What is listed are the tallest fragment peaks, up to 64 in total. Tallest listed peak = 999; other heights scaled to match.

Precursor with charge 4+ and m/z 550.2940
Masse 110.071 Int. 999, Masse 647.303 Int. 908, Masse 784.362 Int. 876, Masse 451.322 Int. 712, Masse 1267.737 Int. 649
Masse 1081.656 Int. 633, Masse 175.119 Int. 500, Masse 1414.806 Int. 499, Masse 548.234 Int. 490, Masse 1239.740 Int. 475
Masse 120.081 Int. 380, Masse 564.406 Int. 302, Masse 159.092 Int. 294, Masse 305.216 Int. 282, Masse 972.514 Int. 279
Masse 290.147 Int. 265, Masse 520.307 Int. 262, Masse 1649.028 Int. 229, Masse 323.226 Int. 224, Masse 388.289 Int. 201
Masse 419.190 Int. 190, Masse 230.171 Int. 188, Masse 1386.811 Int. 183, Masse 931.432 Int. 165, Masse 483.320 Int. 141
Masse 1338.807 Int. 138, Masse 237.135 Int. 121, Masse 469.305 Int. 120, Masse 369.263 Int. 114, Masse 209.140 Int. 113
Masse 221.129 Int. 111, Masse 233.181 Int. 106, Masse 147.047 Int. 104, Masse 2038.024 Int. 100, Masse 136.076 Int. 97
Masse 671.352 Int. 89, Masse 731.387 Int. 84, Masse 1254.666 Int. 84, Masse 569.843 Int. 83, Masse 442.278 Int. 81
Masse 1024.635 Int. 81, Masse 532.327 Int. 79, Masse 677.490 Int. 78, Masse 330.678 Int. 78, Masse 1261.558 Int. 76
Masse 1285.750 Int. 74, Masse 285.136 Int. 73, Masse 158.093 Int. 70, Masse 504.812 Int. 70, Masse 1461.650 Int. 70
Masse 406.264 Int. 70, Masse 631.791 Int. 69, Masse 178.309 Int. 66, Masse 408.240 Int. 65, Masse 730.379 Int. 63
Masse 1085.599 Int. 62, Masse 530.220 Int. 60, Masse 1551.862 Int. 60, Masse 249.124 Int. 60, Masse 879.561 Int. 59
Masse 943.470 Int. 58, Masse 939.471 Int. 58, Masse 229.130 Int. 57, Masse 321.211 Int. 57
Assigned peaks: 110.071 = Imm-H, 120.081 = Imm-F, 158.093 = y1-NH3, 159.092 = Imm-W, 175.119 = y1, 209.140 = internal HV-CO, 237.135 = internal HV, 285.136 = internal FH, 290.147 = y2, 305.216 = cleaved tag, 369.263 = b1^2, 419.190 = y3, 469.305 = b3^2, 530.220 = y4-H2O, 532.327 = b5-H2O^2, 548.234 = y4, 647.303 = y5, 784.362 = y6, 931.432 = y7, 1024.635 = b4, 1081.656 = b5, 1239.740 = a6, 1261.558 = y10, 1267.737 = b6, 1386.811 = a7, 1414.806 = b7, 1461.650 = y12, 1551.862 = b8
Leading candidate: (+304.21)-K(+304.21)AESGWFHVEEDR
Match probability: 99%
Modified residues: a TMTpro tag on the N-terminus and a TMTpro tag on K1; Explained intensity: 65%; Cleavages seen: 11 of 12; Protein: 17S U2 SnRNP complex component HTATSF1 (Htatsf1, Q8BGC0); Species: Mus musculus; Precursor neutral mass: 2197.147 Da

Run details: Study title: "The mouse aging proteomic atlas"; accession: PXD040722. In terms of species, the sample is from Mus musculus. Experimental condition: strain: C57BL/6J; genotype: wild type; mixed in run: ages 6, 15, 24 and 30 months. Proteins were cut into peptides with trypsin. Instrument | Orbitrap Fusion Lumos.